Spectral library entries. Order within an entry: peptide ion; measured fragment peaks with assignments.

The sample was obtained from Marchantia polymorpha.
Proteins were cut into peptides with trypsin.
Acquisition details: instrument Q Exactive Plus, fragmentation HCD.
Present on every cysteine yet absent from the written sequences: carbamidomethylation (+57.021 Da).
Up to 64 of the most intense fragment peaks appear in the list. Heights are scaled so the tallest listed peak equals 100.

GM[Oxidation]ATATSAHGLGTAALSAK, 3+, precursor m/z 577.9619
101.071 11
102.055 8
110.071 27 imm H
113.071 18
120.081 25
124.039 100
129.102 44 y1-18
130.086 14 y1-17
136.075 15
141.066 36 b2-64
143.117 8
147.112 33 y1
155.081 6 AT-18 internal
157.097 6
173.092 9 AT internal
175.119 26
186.087 11
188.037 52
199.070 9
205.064 73 b2
207.112 28
210.025 6
212.021 7
212.102 9 b3-64
218.149 10 y2
228.133 8 GLG internal
235.107 13
244.129 6 ATA internal
276.101 14 b3
305.182 18 y3
333.191 7
355.069 10
356.068 13
384.188 6 b5-64
390.682 6
418.266 8 y4
451.225 7
513.292 28 y11^2
538.941 6
547.246 8
550.621 8
556.629 30 parent-64^3
568.263 8
568.767 19
591.289 6
592.322 14 y13^2
617.301 7
633.840 8 y14-18^2
642.845 28 y14^2
669.362 11 y15-18^2
678.361 28 y15^2
706.349 9
718.406 24 y8
726.324 7
727.318 8
728.887 41 y16^2
747.363 9
755.403 22 y17-18^2
764.409 85 y17^2
791.407 6
848.391 6
888.511 37 y10
919.441 11
1025.571 13 y11
Probability correct: 99%

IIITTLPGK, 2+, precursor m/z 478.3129
101.071 2
102.055 4
104.053 1
120.081 6
129.066 3
129.102 11 y1-18
130.065 1
130.086 4 y1-17
136.075 4
142.110 2
143.118 4
147.076 5
147.112 9 y1
169.133 3
171.113 2
173.091 2
173.128 3
175.071 3
175.118 2
185.092 1
186.123 2 y2-18
187.143 4 IT-28 internal
197.128 3 IT-18 internal
199.180 100 a2
201.123 2
204.134 7 y2
215.139 8 IT internal
227.175 44 b2
243.133 2
244.163 1
254.148 1
270.143 2
280.165 3
283.176 6 y3-18
298.175 14 ITT-18 internal
301.186 94 y3
310.175 4
310.212 1
316.186 4 ITT internal
340.258 1 b3
371.119 2
383.266 1
393.248 2
401.275 3
411.259 6
414.270 9 y4
429.268 3 IITT internal
469.239 1
506.332 1
515.317 9 y5
524.342 1 b5-18
553.307 3
554.306 3
598.355 5 y6-18
616.365 26 y6
666.384 3
667.392 4
711.434 2 y7-18
713.353 2
729.448 57 y7
779.470 2
780.472 3
842.531 8 y8
915.485 1
Probability correct: 99%